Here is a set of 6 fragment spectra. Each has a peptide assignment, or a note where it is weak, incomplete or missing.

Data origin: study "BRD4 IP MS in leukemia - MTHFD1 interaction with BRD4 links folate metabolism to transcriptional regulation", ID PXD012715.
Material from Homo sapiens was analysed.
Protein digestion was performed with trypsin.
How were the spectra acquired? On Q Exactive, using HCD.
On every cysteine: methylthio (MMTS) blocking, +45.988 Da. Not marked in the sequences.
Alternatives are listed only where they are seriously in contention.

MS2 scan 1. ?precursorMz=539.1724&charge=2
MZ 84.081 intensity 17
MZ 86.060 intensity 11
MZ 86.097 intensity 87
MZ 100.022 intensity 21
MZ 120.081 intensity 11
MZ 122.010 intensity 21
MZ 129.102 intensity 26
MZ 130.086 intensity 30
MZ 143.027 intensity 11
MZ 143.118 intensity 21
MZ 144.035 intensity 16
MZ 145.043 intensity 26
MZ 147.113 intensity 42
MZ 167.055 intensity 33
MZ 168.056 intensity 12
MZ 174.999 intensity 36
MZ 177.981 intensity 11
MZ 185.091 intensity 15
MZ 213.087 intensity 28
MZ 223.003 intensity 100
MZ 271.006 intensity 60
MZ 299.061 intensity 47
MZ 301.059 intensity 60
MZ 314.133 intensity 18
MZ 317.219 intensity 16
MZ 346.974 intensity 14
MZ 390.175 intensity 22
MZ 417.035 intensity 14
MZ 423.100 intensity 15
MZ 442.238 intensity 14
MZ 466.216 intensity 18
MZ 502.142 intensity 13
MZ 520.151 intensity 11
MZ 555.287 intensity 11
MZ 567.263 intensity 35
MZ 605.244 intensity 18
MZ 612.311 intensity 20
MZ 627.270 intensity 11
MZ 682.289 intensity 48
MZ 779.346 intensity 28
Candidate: CCPDTCGIK
ID confidence: very strong
Molecular formula: C39H68N10O13S6; Observed mass: 1076.330 Da
Marked peaks: y1 147.113, y3 317.219, y4 466.216, y5 567.263, y6 682.289, y7 779.346, y7(2+) 390.175, y1-H2O 129.102, y1-NH3 130.086, a1 122.010, a2 271.006, internal PDT 314.133, internal DTCG 423.100, internal PDTCG 520.151, imm(K-NH3) 84.081, imm(L/I) 86.097

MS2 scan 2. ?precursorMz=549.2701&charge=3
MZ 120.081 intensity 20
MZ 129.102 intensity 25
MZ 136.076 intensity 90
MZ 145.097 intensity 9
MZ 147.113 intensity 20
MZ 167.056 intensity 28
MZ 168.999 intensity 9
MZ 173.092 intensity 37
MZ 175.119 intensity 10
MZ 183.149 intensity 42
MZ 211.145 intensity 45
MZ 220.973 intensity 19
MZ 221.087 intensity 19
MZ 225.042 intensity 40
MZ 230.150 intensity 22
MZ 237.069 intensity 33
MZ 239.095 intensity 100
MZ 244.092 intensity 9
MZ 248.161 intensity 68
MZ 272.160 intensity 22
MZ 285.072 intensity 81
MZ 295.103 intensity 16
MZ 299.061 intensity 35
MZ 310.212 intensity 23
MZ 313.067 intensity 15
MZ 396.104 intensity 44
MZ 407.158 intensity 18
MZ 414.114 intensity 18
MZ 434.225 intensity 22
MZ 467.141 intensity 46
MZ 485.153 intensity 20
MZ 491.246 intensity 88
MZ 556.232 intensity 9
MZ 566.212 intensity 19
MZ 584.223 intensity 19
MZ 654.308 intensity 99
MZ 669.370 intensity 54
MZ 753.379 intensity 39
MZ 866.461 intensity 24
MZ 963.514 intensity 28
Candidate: CYTAVVPLVYGGETK
ID confidence: very strong
Molecular formula: C74H116N16O22S2; Observed mass: 1644.788 Da
Marked peaks: y1 147.113, y2 248.161, y4 434.225, y5 491.246, y6 654.308, y7 753.379, y8 866.461, y9 963.514, b2 313.067, b3 414.114, b4 485.153, b5 584.223, y1-H2O 129.102, y2-H2O 230.150, b3-H2O 396.104, b4-H2O 467.141, b5-H2O 566.212, a2 285.072, internal TA-CO 145.097, internal TA 173.092, internal PL-CO 183.149, internal PL 211.145, internal GGE 244.092, internal TAV 272.160, internal VPL 310.212, internal YGGE 407.158, imm(Y) 136.076

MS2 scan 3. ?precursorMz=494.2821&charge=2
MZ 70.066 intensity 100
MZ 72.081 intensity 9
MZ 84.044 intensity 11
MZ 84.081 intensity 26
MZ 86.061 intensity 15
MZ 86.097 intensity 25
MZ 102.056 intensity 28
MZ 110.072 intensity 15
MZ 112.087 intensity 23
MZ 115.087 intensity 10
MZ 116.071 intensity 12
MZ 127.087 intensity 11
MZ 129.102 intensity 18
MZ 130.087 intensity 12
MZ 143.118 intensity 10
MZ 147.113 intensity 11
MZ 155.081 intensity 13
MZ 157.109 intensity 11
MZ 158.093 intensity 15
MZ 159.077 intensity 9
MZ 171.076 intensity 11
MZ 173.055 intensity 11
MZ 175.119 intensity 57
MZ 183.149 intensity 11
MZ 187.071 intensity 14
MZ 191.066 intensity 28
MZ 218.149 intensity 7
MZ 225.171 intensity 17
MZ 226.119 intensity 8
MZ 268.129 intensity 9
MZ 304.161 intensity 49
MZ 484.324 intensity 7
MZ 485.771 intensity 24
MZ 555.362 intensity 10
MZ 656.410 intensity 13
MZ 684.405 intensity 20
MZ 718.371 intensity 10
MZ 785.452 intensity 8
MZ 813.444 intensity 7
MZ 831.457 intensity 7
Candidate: RELELTAR
ID confidence: strong
Molecular formula: C41H74N14O14; Observed mass: 986.550 Da
Marked peaks: y1 175.119, y7 831.457, b7 813.444, y1-H2O 157.109, y1-NH3 158.093, y6-H2O 684.405, a7 785.452, precursor-NH3(2+) 485.771, imm(E-H2O) 84.044, imm(L/I) 86.097, imm(E) 102.056, imm(R-NH3) 112.087

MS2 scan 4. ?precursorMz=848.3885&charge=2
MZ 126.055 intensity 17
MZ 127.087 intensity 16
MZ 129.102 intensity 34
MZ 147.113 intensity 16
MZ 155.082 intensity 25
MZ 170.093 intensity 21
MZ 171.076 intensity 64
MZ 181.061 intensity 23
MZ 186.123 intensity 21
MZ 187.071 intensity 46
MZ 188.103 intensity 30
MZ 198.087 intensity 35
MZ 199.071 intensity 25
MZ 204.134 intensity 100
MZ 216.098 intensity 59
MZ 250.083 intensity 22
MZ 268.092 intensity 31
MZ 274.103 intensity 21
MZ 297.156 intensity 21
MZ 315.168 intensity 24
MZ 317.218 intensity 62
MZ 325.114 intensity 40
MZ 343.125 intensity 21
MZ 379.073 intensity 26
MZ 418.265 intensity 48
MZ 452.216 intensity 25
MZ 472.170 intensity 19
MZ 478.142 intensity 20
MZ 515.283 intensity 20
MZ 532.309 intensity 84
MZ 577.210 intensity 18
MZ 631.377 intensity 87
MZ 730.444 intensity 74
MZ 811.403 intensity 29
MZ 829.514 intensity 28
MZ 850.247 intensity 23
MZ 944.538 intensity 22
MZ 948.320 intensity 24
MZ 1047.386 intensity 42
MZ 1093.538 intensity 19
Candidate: QSSGENCDVVVNTLGK
ID confidence: very strong
Molecular formula: C67H114N20O27S2; Observed mass: 1694.762 Da
Marked peaks: y1 147.113, y2 204.134, y3 317.218, y4 418.265, y5 532.309, y6 631.377, y7 730.444, y8 829.514, y9 944.538, y10 1093.538, b2 216.098, y1-H2O 129.102, y2-H2O 186.123, y5-NH3 515.283, b2-H2O 198.087, b2-NH3 199.071, b4-NH3 343.125, b5-NH3 472.170, b9-H2O 948.320, b10-H2O 1047.386, a2 188.103, internal GE 187.071, internal SGE 274.103, internal VNT-H2O 297.156, internal VNT 315.168, internal NCD 379.073, internal NCDV 478.142

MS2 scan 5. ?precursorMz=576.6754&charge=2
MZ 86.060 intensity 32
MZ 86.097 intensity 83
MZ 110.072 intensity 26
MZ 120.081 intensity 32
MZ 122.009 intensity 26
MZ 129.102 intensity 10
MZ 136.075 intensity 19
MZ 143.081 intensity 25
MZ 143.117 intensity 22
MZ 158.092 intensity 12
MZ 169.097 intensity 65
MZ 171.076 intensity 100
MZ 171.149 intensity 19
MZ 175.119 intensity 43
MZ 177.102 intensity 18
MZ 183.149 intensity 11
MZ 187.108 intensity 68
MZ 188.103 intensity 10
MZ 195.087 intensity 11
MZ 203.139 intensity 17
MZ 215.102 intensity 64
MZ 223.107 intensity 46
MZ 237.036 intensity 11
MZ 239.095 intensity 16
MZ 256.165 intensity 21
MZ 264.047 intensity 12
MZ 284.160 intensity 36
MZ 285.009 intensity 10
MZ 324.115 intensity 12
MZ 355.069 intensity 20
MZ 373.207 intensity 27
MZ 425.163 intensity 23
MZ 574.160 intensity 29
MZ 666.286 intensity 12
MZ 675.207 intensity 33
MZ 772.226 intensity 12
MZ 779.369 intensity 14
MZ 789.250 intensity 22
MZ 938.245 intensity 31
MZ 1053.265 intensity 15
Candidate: VDCNTCTCR
ID confidence: very strong
Molecular formula: C39H69N13O15S6; Observed mass: 1151.336 Da
Marked peaks: y1 175.119, y2 324.115, y3 425.163, y4 574.160, y5 675.207, y6 789.250, y7 938.245, y8 1053.265, b2 215.102, y1-NH3 158.092, y6-NH3 772.226, a2 187.108

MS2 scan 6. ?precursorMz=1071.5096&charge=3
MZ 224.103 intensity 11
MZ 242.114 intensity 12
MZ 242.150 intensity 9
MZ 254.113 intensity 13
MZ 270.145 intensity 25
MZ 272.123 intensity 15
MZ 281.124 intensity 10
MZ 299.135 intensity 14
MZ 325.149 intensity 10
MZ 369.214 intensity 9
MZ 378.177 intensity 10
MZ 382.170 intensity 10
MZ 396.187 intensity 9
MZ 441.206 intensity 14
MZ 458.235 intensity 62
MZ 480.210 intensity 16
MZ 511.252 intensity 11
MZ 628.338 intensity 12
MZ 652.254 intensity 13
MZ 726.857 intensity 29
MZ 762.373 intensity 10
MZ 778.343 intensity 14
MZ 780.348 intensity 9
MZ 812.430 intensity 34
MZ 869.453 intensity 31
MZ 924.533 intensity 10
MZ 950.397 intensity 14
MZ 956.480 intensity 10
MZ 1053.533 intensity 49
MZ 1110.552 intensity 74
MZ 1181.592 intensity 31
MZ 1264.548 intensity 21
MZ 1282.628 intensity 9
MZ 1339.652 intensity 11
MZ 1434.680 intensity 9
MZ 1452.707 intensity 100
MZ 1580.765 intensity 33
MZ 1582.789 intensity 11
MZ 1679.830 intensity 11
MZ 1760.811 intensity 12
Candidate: no peptide assigned
Observed mass: 3211.507 Da